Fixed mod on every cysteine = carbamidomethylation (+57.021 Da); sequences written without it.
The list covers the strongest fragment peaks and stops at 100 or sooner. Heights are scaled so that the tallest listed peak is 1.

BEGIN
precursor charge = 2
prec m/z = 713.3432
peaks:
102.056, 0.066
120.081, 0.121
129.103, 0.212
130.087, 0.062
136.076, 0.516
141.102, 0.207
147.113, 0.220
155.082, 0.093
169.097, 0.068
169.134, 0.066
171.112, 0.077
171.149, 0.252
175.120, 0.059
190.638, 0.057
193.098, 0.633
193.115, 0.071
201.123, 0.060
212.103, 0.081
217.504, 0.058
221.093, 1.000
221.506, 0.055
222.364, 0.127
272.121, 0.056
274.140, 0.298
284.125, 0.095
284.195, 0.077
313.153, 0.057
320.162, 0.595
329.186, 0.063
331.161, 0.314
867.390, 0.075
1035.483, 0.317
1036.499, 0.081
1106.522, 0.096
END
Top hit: GYVAPADSFQGWK
Match probability: 0.90
Modifications: none
Theoretical neutral mass: 1424.6725 Da
Precursor error: -0.4 ppm
Explained intensity: 68%
Backbone bonds with an ion: 5 of 12
Source protein: F-box protein (SMACR_08440, A0A8S8ZHA0)
Protein positions: 134-146
Taxon: Sordaria macrospora
Measured neutral mass: 1424.672 Da
Peak identities: immonium F = 120.08 | y1-H2O = 129.10 | y1-NH3 = 130.09 | immonium Y = 136.08 | int(AP-CO) = 141.10 | y1 = 147.11 | int(AP) = 169.10 | int(VA) = 171.11 | a2 = 193.10 | b2 = 221.09 | int(PAD) = 284.13 | b3 = 320.16 | y7 = 867.39 | y9 = 1035.48 | y10 = 1106.52

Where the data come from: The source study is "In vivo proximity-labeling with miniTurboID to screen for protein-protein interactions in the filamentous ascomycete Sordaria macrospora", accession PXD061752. Organism: Sordaria macrospora. Peptides were generated by digestion with trypsin. Instrument of acquisition: Q Exactive HF. Fragments with a clear isotope pattern were recalculated as singly charged ions.